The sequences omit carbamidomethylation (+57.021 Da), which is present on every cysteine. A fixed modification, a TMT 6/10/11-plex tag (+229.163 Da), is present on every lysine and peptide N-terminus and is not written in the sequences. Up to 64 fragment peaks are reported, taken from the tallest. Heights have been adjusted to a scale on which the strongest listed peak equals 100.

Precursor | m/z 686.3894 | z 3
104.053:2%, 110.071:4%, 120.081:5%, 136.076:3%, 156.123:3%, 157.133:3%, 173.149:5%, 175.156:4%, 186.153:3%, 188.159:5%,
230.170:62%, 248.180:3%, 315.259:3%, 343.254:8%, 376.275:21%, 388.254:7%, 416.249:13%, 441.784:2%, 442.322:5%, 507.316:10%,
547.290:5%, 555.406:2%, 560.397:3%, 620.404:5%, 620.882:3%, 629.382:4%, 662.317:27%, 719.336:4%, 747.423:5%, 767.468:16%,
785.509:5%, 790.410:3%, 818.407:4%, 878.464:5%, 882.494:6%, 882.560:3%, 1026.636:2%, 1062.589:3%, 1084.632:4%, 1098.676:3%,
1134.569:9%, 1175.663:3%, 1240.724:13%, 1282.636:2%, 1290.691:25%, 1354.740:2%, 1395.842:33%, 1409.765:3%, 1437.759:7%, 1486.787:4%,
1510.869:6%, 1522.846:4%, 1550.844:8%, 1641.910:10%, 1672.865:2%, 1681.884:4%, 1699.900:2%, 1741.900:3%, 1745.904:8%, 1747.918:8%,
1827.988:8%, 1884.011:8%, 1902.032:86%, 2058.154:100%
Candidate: WMDGVKDFLMK, probability 0.99
Modified residues: only the fixed ones
Elemental formula: C87[13C]12H156N17[15N]3O22S2
Precursor error: +0.3 ppm
Matched intensity: 47%
Backbone bonds with an ion: 10 of 10
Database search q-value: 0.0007
Taxon: Homo sapiens
Order not shown by the fragments: none
Marked peaks:
- 376.28: y(1)+
- 507.32: y(2)+
- 620.40: y(3)+
- 767.47: y(4)+
- 882.49: y(5)+
- 1395.84: y(8)+
- 1510.87: y(9)+
- 1641.91: y(10)+
- 416.25: b(1)+
- 547.29: b(2)+
- 662.32: b(3)+
- 719.34: b(4)+
- 818.41: b(5)+
- 1175.66: b(6)+
- 1290.69: b(7)+
- 1437.76: b(8)+
- 1550.84: b(9)+
- 1681.88: b(10)+
- 747.42: y(9)-NH3++
- 388.25: a(1)+
- 790.41: a(5)+
- 1409.77: a(8)+
- 1522.85: a(9)+
- 629.38: DGVK internal
- 104.05: imm M
- 120.08: imm F
- 230.17: tag ion

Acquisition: The sample under study is from Homo sapiens. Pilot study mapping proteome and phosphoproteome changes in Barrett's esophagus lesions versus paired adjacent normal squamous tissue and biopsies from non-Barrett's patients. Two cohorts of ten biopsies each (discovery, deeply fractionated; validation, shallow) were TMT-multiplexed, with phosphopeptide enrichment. Experimental condition: material: esophageal biopsy; multiplexed: Barrett's esophagus, paired adjacent normal and non-Barrett's control biopsies. Enzymatic digestion was performed using trypsin. The spectra were recorded on Q Exactive HF-X. These are deconvoluted peaks, so an ion of higher charge, the precursor included, can appear at its 1+ m/z.